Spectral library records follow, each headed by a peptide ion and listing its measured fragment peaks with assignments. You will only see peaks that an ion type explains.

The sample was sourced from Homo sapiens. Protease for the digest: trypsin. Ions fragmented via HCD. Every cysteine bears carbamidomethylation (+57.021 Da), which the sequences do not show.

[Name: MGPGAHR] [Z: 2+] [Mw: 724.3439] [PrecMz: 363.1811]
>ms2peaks
[110.072, 0.11] (immonium H)
[112.088, 0.02] (immonium R-NH3)
[127.088, 0.08] (internal GP-CO)
[155.083, 0.04] (internal GP)
[158.093, 0.02] (y1-NH3)
[161.076, 0.03] (a2)
[175.120, 0.22] (y1)
[189.071, 0.10] (b2)
[269.150, 1.00] (y5^2)
[297.661, 0.32] (y6^2)
[312.181, 0.04] (y2)
[354.668, 0.03] (precursor-NH3^2)
[383.218, 0.08] (y3)
[440.240, 0.54] (y4)
[537.294, 0.35] (y5)
[594.315, 0.58] (y6)
How sure: 99%

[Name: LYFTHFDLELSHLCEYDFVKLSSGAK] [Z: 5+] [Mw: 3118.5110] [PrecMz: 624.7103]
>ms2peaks
[239.112, 0.23] (internal TH)
[249.158, 1.00] (a2)
[277.153, 0.21] (b2)
[345.708, 0.20] (y7^2)
[362.201, 0.17] (y4)
[368.167, 0.14] (internal FTH-H2O)
[386.180, 0.22] (internal FTH)
[449.232, 0.54] (y5)
[468.776, 0.23] (y9^2)
[544.307, 0.17] (y6-H2O)
[562.316, 0.88] (y6)
[674.826, 0.16] (b11-H2O^2)
[690.410, 0.97] (y7)
[752.356, 0.36] (b12^2)
[752.860, 0.38] (b12^2 M+1)
[789.478, 0.32] (y8)
[808.897, 0.14] (b13^2)
[820.062, 0.20] (y21^3)
[865.751, 0.19] (y22^3)
[877.425, 0.15] (y15^2)
[920.941, 0.17] (y16^2)
[936.546, 0.20] (y9)
[1051.577, 0.17] (y10)
How sure: 99%

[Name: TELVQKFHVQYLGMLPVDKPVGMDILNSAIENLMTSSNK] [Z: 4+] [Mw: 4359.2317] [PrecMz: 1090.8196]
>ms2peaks
[203.103, 0.21] (a2)
[231.098, 0.76] (b2)
[344.182, 0.79] (b3)
[348.189, 0.21] (y3)
[435.221, 0.41] (y4)
[440.253, 0.19] (internal PVDK)
[443.250, 0.32] (b4)
[536.269, 0.55] (y5)
[605.833, 0.20] (b10^2)
[667.308, 0.47] (y6)
[687.366, 0.25] (b11^2)
[687.866, 0.28] (b11^2 M+1)
[743.908, 0.28] (b12^2)
[772.420, 0.25] (b13^2)
[772.917, 0.28] (b13^2 M+1)
[780.393, 0.20] (y7)
[837.940, 0.48] (b14^2)
[909.479, 0.18] (b24^3)
[1023.478, 1.00] (y9)
[1082.593, 0.17] (b9)
[1136.563, 0.87] (y10)
[1207.601, 0.46] (y11)
[1287.163, 0.38] (y24^2)
[1294.635, 0.38] (y12)
[1363.710, 0.21] (b24^2)
[1408.675, 0.48] (y13)
[1787.950, 0.16] (b15)
How sure: 99%